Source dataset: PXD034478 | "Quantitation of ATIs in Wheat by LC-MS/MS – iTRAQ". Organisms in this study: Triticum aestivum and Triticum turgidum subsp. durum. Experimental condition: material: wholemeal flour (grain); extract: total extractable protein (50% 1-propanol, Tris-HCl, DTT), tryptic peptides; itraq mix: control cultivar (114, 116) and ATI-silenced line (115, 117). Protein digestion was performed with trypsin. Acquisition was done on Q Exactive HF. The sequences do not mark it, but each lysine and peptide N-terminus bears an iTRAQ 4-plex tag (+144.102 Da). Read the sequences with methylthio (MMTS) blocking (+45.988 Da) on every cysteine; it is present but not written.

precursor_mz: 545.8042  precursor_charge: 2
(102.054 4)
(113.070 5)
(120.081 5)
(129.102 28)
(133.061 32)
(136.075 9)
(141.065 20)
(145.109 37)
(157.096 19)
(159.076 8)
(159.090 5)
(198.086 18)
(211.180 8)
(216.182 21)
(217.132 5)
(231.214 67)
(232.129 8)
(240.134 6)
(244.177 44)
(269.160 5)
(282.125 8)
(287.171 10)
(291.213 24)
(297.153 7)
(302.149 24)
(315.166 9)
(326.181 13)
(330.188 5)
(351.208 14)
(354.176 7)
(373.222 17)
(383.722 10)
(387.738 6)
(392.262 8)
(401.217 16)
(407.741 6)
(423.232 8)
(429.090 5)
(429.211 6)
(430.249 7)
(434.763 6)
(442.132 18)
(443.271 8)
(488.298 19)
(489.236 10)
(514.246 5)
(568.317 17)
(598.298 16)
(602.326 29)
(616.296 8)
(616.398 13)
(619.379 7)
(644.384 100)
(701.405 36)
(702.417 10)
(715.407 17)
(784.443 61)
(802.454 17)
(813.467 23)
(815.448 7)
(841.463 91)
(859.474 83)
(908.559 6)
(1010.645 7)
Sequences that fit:
1. VPFGVGTGVGG | 99%
Elemental formula: C47[13C]3H79N12[15N]O14
Precursor mass error: -0.2 ppm
Order taken from the database: P2-F3, G4-V5
Marked peaks: F immonium at 120.081; internal GV-CO at 129.102; y2 at 133.061; internal GT-H2O at 141.065; intact tag at 145.109; internal GV at 157.096; internal GT at 159.076; a1 at 216.182; y3 at 232.129; b1 at 244.177; internal PFG at 302.149; internal GVGT at 315.166; internal PFGV at 401.217; y6-H2O at 429.211; b3 at 488.298; b5 at 644.384; b6 at 701.405; b7-H2O at 784.443; b7 at 802.454; b8-H2O at 841.463; b8 at 859.474